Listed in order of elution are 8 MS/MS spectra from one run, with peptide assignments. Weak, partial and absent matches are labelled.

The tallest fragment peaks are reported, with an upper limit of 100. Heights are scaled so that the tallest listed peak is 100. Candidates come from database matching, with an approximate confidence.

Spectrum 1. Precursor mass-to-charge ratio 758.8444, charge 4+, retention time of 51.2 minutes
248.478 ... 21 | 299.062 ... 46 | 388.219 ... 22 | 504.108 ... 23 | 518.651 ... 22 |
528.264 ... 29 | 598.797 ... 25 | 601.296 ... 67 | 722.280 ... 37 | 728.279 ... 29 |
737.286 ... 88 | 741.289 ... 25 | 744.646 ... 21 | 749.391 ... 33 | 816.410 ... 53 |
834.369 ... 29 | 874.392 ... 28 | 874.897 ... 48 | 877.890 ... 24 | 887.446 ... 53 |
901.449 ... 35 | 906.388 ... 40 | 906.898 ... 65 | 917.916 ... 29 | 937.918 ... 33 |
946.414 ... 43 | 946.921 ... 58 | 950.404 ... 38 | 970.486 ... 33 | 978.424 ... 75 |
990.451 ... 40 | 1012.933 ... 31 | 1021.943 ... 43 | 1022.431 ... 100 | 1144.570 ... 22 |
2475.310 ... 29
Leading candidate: KTSAIEADATSGSGSTTM(ox)EEEQRQQSER at M+2
Posterior probability: 0.90
Measured neutral mass: 3031.348 Da (M+2 peak)
Assigned peaks: 834.369 (y13++), 877.890 (y14++), 906.388 (y15++), 978.424 (y17++), 1021.943 (y18++), 388.219 (b4), 816.410 (b8), 887.446 (b9), 874.392 (y15-CH4SO++), 1012.933 (y18-H2O++), 970.486 (b10-H2O), 601.296 (b13-H2O++), 874.897 (y15-CH4SO++ isotope)

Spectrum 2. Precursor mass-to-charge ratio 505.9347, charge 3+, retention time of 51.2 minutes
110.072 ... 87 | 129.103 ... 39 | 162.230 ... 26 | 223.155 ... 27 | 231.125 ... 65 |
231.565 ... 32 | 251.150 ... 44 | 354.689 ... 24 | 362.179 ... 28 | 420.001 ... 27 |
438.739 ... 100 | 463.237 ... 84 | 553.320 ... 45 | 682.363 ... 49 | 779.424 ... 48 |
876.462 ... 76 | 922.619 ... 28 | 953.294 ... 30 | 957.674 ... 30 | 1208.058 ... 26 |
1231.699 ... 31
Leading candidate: KHLEMPPEHQLR at M+1
Posterior probability: 0.90
Source protein: Uncharacterized protein (C3747_31g158, A0A2V2X2Z8)
Measured neutral mass: 1514.782 Da (M+1 peak)
Assigned peaks: 553.320 (y4), 682.363 (y5), 779.424 (y6), 876.462 (y7), 438.739 (y7++), 223.155 (internal-HL-CO), 251.150 (internal-HL), 110.072 (imm. H)

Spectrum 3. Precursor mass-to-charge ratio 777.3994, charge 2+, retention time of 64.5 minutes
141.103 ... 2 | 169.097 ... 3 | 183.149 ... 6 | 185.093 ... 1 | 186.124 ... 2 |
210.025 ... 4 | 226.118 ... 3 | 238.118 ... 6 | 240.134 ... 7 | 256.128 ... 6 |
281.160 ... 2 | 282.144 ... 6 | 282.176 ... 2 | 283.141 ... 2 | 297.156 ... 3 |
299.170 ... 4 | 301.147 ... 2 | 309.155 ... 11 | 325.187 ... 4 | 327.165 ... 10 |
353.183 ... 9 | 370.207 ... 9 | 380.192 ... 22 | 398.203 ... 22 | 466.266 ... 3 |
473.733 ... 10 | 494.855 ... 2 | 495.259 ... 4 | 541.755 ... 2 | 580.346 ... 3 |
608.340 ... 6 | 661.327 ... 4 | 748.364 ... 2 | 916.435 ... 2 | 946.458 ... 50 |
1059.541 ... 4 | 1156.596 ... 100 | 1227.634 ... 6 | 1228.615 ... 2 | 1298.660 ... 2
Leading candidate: TGPAAPIPTSPSTSGGR
Posterior probability: 0.90
Measured neutral mass: 1552.784 Da
Assigned peaks: 661.327 (y7), 748.364 (y8), 946.458 (y10), 473.733 (y10++), 1059.541 (y11), 1156.596 (y12), 1227.634 (y13), 1298.660 (y14), 256.128 (b3), 327.165 (b4), 398.203 (b5), 495.259 (b6), 608.340 (b7), 238.118 (b3-H2O), 309.155 (b4-H2O), 380.192 (b5-H2O), 299.170 (a4), 370.207 (a5), 580.346 (a7), 141.103 (internal-PA-CO), 169.097 (internal-PA), 185.093 (internal-SP), 226.118 (internal-GPA), 240.134 (internal-PAA), 297.156 (internal-GPAA)

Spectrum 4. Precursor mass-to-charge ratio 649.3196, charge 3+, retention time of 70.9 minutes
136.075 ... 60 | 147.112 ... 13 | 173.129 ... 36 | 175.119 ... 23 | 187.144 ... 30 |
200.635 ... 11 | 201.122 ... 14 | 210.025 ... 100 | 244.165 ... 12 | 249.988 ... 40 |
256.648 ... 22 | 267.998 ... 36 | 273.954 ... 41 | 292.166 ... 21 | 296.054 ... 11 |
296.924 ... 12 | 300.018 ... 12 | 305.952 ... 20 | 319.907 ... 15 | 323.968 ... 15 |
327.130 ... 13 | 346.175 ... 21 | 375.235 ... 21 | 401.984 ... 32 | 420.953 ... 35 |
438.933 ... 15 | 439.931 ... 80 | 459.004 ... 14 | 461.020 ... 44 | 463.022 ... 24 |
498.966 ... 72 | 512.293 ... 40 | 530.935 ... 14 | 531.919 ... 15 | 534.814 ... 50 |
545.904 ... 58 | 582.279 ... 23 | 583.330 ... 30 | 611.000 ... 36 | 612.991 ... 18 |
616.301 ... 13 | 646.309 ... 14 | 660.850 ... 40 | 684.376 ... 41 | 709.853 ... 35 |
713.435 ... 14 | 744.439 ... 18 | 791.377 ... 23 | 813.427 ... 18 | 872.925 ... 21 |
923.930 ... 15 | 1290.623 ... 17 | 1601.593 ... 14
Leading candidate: VTYYKGEGSFETAHSIR at M+1
Posterior probability: 0.99
Measured neutral mass: 1944.937 Da (M+1 peak)
Assigned peaks: 175.119 (y1), 375.235 (y3), 512.293 (y4), 256.648 (y4++), 583.330 (y5), 292.166 (y5++), 684.376 (y6), 813.427 (y7), 1290.623 (y12), 709.853 (y13++), 791.377 (y14++), 872.925 (y15++), 582.279 (y15+++), 201.122 (b2), 346.175 (b3-H2O), 173.129 (a2), 136.075 (imm. Y)

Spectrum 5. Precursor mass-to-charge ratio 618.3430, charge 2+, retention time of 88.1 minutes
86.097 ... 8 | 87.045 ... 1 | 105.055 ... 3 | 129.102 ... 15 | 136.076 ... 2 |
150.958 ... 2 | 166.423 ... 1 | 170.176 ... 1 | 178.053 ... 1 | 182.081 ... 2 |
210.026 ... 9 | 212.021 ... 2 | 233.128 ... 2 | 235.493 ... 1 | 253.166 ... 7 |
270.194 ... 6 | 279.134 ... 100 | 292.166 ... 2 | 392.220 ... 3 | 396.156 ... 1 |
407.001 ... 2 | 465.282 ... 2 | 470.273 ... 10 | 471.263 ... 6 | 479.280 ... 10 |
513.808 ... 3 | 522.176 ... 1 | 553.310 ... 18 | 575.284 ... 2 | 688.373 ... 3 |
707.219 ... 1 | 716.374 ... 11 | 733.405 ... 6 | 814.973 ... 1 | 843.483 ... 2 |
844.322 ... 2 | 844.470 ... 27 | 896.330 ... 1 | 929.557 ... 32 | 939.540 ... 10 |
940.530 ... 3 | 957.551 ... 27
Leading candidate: LRPADYKIPY
Posterior probability: 0.99
Measured neutral mass: 1234.671 Da
Assigned peaks: 182.081 (y1), 279.134 (y2), 392.220 (y3), 270.194 (b2), 553.310 (b5), 716.374 (b6), 844.470 (b7), 957.551 (b8), 479.280 (b8++), 253.166 (b2-NH3), 939.540 (b8-H2O), 940.530 (b8-NH3), 470.273 (b8-H2O++), 688.373 (a6), 929.557 (a8), 292.166 (internal-YK), 575.284 (internal-PADYK), 86.097 (imm. L/I), 136.076 (imm. Y)

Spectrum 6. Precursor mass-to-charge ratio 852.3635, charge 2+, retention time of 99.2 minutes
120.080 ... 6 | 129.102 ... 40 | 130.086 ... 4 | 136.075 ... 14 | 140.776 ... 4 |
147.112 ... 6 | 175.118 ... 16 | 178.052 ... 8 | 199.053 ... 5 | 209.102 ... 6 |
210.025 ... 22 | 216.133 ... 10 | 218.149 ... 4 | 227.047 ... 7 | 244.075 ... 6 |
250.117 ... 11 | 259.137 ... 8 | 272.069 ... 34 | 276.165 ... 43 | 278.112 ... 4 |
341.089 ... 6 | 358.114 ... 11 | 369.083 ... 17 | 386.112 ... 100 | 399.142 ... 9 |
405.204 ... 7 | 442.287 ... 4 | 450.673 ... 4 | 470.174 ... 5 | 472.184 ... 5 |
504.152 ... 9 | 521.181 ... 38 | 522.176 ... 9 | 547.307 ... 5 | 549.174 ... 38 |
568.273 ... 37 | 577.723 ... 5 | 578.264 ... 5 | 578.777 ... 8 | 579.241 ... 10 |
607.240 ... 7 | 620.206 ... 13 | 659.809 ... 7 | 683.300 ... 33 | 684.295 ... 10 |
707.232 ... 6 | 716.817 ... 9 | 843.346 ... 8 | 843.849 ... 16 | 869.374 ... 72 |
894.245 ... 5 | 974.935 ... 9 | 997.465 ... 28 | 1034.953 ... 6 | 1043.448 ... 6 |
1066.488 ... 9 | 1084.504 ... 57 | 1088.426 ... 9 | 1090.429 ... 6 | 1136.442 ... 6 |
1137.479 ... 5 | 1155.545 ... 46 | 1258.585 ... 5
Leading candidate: C(cam)Q(-nh3)NYASKWDYETR
Posterior probability: 0.65
Other candidates: C(cam)QN(-nh3)YASKWDYETR (0.10); something unlisted (0.25)
Measured neutral mass: 1702.712 Da
Assigned peaks for the first candidate: 175.118 (y1), 276.165 (y2), 405.204 (y3), 568.273 (y4), 683.300 (y5), 869.374 (y6), 997.465 (y7), 1084.504 (y8), 1155.545 (y9), 578.264 (y9++), 659.809 (y10++), 716.817 (y11++), 272.069 (b2), 386.112 (b3), 549.174 (b4), 620.206 (b5), 707.232 (b6), 1136.442 (b9), 259.137 (y2-NH3), 1066.488 (y8-H2O), 369.083 (b3-NH3), 244.075 (a2), 358.114 (a3), 521.181 (a4), 843.346 (prec-H2O++), 843.849 (prec-NH3++), 216.133 (internal-SK), 250.117 (internal-NY-CO), 278.112 (internal-NY), 136.075 (imm. Y)

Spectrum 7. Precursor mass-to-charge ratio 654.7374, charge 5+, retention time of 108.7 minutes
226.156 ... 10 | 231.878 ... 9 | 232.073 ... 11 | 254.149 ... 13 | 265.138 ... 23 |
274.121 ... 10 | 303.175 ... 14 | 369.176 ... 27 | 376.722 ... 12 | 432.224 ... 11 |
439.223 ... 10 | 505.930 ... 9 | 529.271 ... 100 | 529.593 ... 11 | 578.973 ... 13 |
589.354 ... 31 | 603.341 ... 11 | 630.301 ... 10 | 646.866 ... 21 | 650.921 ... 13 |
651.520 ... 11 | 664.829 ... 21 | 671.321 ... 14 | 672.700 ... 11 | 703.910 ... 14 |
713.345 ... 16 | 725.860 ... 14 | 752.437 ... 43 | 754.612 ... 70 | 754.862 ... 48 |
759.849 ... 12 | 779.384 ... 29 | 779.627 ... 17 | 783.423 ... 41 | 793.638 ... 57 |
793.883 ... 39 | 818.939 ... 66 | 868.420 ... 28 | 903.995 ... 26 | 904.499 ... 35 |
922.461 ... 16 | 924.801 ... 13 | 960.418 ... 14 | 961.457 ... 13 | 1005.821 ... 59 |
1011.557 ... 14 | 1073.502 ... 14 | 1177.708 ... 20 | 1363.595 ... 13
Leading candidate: AYQLMHSEISSDVGIAC(cam)IDPSKLPGHSKVK at M+2
Posterior probability: 0.90
Measured neutral mass: 3268.651 Da (M+2 peak)
Assigned peaks: 752.437 (y7), 376.722 (y7++), 1177.708 (y11), 589.354 (y11++), 646.866 (y12++), 783.423 (y14++), 818.939 (y15++), 903.995 (y17++), 960.418 (b8), 1073.502 (b9), 759.849 (b14++), 650.921 (prec-NH3^5), 904.499 (y17++ isotope)

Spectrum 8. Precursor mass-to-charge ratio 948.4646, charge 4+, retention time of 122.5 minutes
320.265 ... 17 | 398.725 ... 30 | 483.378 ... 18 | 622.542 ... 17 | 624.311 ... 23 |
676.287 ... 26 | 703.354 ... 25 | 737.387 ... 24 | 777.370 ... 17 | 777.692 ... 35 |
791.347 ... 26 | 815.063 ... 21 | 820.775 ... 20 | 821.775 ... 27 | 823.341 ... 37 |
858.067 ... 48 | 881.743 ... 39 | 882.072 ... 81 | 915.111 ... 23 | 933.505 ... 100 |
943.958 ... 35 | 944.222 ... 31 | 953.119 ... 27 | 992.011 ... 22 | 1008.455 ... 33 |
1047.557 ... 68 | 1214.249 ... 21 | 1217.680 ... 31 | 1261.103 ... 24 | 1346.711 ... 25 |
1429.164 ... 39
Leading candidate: STMTMRN(deam)GKPMDTELLSNPSHLEAVNPVLQGYTR at M+2
Posterior probability: 0.90
Measured neutral mass: 3789.829 Da (M+2 peak)
Assigned peaks: 624.311 (y5), 737.387 (y6), 933.505 (y8), 1047.557 (y9), 1217.680 (y11), 1346.711 (y12), 823.341 (b7), 1008.455 (b9), 676.287 (b12++), 791.347 (b14++), 777.370 (b21+++), 815.063 (b22+++), 858.067 (b23+++), 881.743 (b24+++), 882.072 (b24+++ isotope)

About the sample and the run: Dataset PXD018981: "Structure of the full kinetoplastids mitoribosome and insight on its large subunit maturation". The study covers Leishmania tarentolae and Trypanosoma cruzi cruzi. The proteins had been digested by trypsin. Analysis was carried out on Q Exactive.